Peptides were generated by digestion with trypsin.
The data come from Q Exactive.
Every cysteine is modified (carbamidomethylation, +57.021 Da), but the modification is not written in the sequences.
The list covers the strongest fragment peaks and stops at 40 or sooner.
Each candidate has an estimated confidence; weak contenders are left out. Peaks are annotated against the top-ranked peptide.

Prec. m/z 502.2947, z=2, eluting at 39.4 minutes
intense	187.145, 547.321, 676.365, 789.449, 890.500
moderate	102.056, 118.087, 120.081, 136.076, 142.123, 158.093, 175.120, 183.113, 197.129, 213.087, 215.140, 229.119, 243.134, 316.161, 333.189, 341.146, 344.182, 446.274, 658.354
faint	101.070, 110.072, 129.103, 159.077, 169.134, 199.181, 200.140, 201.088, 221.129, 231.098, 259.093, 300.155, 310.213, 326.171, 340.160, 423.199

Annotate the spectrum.
175.120: y1, 333.189: y3, 446.274: y4, 547.321: y5, 676.365: y6, 789.449: y7, 890.500: y8, 215.140: b2, 158.093: y1-NH3, 316.161: y3-NH3, 658.354: y6-H2O, 197.129: b2-H2O, 310.213: b3-H2O, 187.145: a2, 159.077: GT internal, 213.087: ET-H2O internal, 231.098: ET internal, 243.134: IE internal, 326.171: TIE-H2O internal, 344.182: TIE internal, 102.056: Imm-E

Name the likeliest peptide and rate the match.
ITIETIGTR, probability 99%

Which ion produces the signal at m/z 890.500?
For m/z 890.500, the assignment is y8: the last 8 residues (TIETIGTR), charge 1+.

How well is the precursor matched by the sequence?
Calc. m/z 502.2928, error +3.9 ppm.

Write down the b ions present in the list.
b2.

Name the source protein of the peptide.
Uncharacterized protein TP-0789 domain-containing protein (HMPREF9195_00402, A0AA87NRQ3, Treponema medium), residues 35 to 43.